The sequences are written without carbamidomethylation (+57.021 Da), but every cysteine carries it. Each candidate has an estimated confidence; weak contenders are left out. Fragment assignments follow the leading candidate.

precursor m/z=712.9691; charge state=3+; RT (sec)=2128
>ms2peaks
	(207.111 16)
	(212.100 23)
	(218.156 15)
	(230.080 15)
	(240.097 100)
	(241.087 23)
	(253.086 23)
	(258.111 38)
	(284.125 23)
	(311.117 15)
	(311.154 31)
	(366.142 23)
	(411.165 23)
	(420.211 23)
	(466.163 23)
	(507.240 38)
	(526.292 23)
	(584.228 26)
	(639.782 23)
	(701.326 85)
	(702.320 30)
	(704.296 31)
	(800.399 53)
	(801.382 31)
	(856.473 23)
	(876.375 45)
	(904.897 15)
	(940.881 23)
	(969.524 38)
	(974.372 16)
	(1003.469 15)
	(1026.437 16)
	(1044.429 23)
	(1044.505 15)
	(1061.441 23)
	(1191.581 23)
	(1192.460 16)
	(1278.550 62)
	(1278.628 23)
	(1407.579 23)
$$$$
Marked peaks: [(420.211, "y4"), (507.240, "y5"), (701.326, "y7"), (800.399, "y8"), (1278.550, "y12"), (639.782, "y12++"), (1407.579, "y13"), (704.296, "y13++"), (876.375, "y17++"), (904.897, "y18++"), (258.111, "b2"), (1026.437, "y10-H2O"), (240.097, "b2-H2O"), (241.087, "b2-NH3"), (230.080, "GGD internal")]
Putative peptide: EQAGGDATESFEDVGHSSDAK (confidence 90%)
Modified residues: none | Formula: C86H129N25O39 | Matched intensity: 51% | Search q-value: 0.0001 | Observed mass: 2135.885 Da

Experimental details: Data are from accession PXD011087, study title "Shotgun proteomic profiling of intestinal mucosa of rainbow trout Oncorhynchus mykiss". Taxon: Oncorhynchus mykiss. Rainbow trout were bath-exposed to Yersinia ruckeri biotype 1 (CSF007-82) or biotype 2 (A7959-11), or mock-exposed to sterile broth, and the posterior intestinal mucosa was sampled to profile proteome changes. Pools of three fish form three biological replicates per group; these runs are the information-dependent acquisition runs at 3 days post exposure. Posterior intestinal mucosa scraped, pooled from 3 fish, lysed in urea/thiourea/CHAPS buffer, FASP digestion with trypsin/Lys-C, iRT peptides spiked; microflow C18 LC on TripleTOF 5600+, information-dependent acquisition (Top-40) for library, SWATH for quantification. Recorded for this sample: material: posterior intestinal mucosa; treatment: Yersinia ruckeri biotype 1 (CSF007-82) bath exposure; time: 3 days post exposure; extract: FASP tryptic digest. For digestion, trypsin was used. Source instrument: TripleTOF 5600.